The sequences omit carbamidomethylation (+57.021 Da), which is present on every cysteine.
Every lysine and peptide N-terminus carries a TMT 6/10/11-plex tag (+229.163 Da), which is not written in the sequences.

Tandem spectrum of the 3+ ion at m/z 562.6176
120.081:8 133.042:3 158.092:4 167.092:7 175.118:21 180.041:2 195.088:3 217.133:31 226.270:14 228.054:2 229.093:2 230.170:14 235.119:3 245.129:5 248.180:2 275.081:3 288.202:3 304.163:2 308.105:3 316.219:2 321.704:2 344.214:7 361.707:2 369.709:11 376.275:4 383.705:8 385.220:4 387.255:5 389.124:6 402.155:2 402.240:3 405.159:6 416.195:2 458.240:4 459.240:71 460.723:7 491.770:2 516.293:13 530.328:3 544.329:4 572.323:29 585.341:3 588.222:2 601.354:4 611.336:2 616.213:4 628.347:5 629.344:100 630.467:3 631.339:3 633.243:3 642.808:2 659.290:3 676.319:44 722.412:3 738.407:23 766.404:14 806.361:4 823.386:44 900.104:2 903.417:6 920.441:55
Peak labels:
- y1 +R, 175.118
- y2 +L, 288.202
- y4 +NN, 516.293
- y5 +C, 676.319
- y6 +F, 823.386
- y7 +P, 920.441
- y7 2+, 460.723
- b1 +N, 344.214
- b2 +D, 459.240
- b3 +L, 572.323
- b4 +G, 629.344
- b5 +H, 766.404
- b5 2+, 383.705
- b9 2+, 642.808
- y1-NH3, 158.092
- y3-NH3, 385.220
- y5-NH3, 659.290
- y6-NH3, 806.361
- y7-NH3, 903.417
- b4-H2O, 611.336
- a1, 316.219
- a3, 544.329
- a5, 738.407
- int GH-CO, 167.092
- int GH, 195.088
- int PF-CO, 217.133
- int NN, 229.093
- int HP, 235.119
- int PF, 245.129
- int CN, 275.081
- int FC, 308.105
- int CNN, 389.124
- int PFC, 405.159
- int PFCNN, 633.243
- immonium F, 120.081
- immonium C(cam), 133.042
- cleaved tag, 230.170
Matches:
1. NDLGHPFCNNLR	firm
PTMs: only the fixed ones; Molecular formula: C69[13C]4H113N22[15N]O21S; Precursor error: +0.2 ppm; Cleavages seen: 11 of 11; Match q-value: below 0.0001; Protein's organism: Homo sapiens; Observed mass: 1684.831 Da

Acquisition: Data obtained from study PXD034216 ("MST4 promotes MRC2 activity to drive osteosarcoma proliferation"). Sample organism: Homo sapiens. The sample: strain: SaOS-2; material: osteosarcoma cells; tmt mix: MST4 overexpression and empty vector control, three replicates each. The proteins underwent trypsin digestion. The spectra come from Orbitrap Fusion, and fragmentation was by HCD.